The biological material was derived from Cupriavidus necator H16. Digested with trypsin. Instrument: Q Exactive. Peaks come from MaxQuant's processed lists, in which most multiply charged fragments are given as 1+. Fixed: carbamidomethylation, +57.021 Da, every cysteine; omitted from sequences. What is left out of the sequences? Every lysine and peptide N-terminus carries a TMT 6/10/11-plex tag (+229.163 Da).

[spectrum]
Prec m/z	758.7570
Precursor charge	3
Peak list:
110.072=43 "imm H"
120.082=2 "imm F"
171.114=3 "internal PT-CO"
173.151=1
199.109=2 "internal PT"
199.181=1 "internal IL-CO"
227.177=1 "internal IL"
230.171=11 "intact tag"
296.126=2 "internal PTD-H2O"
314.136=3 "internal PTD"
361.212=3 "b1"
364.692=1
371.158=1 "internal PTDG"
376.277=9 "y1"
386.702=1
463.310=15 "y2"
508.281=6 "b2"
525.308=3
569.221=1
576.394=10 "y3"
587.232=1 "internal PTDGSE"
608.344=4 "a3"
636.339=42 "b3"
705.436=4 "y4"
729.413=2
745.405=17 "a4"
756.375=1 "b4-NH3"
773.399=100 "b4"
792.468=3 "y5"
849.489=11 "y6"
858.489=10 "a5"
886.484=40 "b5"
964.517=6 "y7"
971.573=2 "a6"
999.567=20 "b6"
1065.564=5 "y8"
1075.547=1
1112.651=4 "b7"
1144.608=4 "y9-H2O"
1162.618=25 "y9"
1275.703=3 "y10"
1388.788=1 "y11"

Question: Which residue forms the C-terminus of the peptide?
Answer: Lysine (K)

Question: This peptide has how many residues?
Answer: Number of residues: 16.

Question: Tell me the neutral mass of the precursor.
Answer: 2273.249 Da, i.e. (m/z − 1.00728) × 3.

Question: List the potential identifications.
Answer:
- MFQHILLPTDGSELSK	0.99

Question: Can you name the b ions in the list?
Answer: b1, b2, b3, b4, b5, b6 and b7.